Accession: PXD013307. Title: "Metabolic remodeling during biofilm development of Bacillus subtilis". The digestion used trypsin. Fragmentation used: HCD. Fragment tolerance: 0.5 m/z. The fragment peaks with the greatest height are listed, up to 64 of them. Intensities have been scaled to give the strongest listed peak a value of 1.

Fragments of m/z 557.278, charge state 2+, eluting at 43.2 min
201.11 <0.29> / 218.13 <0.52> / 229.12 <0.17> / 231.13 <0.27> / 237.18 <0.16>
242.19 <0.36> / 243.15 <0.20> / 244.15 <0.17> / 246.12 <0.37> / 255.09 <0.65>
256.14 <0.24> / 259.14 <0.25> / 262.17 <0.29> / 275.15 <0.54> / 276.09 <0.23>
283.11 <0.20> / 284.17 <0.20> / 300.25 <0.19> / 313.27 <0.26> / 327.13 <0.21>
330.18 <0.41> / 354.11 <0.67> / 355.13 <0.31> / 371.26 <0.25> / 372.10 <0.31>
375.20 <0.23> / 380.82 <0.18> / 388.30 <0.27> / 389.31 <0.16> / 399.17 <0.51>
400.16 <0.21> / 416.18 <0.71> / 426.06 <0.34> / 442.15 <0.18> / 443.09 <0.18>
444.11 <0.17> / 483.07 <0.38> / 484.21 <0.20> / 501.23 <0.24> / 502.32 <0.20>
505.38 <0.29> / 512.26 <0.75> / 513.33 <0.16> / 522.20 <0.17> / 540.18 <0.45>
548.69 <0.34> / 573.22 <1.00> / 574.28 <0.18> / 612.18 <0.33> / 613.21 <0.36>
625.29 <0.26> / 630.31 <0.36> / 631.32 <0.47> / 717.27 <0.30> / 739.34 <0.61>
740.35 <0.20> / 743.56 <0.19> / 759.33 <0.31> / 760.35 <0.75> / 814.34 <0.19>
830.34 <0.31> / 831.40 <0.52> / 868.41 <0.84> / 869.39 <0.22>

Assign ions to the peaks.
262.17	y2 +SR
399.17	y3 +H
512.26	y4 +L
625.29	y5 +I
313.27	y5^2
739.34	y6 +N
868.41	y7 +E
246.12	b2 +NM
375.20	b3 +E
229.12	b2-NH3
218.13	a2
513.33	y4 isotope
740.35	y6 isotope
869.39	y7 isotope

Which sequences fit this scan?
NMENILHSR
Estimated confidence: 99%

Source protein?
Negative regulator of genetic competence ClpC/MecB (clpC, P37571), residues 501 to 509.

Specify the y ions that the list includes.
y2, y3, y4, y5, y6 and y7.

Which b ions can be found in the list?
b2 and b3.

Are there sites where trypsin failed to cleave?
No missed sites.